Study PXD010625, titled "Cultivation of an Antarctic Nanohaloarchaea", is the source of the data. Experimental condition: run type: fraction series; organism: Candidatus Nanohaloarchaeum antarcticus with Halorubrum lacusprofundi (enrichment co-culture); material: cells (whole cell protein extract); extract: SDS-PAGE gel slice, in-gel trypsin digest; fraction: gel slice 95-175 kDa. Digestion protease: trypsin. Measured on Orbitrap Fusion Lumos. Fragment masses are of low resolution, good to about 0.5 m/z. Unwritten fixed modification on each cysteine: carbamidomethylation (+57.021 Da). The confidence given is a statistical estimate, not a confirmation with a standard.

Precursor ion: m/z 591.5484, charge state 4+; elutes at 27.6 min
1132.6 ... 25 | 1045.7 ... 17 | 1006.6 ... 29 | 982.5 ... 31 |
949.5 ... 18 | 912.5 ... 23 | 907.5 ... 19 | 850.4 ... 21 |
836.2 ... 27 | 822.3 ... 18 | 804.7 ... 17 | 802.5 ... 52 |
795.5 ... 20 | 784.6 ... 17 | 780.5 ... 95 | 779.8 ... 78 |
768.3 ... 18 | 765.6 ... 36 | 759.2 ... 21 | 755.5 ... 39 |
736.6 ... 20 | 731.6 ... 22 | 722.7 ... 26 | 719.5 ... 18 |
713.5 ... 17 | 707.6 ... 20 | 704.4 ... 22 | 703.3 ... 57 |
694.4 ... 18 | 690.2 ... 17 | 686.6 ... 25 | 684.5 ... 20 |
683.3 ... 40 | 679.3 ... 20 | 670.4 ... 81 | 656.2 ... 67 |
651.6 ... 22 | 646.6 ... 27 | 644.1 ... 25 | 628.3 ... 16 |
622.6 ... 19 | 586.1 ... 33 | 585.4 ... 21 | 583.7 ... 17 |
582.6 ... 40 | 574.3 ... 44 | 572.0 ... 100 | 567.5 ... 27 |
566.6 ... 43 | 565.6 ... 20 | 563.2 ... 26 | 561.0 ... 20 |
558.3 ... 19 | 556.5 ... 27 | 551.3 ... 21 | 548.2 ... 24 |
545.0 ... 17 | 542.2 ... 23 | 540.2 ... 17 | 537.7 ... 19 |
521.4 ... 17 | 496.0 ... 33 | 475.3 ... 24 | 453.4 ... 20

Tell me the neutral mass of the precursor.
2362.164 Da, where the mass equals 4 times (m/z − 1.00728).

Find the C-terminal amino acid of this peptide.
R (arginine).

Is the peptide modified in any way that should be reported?
No, none to report.

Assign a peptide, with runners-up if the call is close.
VGNLVHEEAGPQSGSVVEVYHR [confident]

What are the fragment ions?
  475.3 y3
  496.0 y14+++
  574.3 y4
  679.3 y12++ or b14-H2O++
  703.3 y5
  704.4 y5 13C
  755.5 y21+++
  802.5 y6
  949.5 b9
  1006.6 b10
  1045.7 y9
  1132.6 y10 or y21++

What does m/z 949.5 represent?
For m/z 949.5, the assignment is b9: the first 9 residues (VGNLVHEEA), charge 1+.

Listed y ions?
y3, y4, y5, y6, y9, y14 and y21.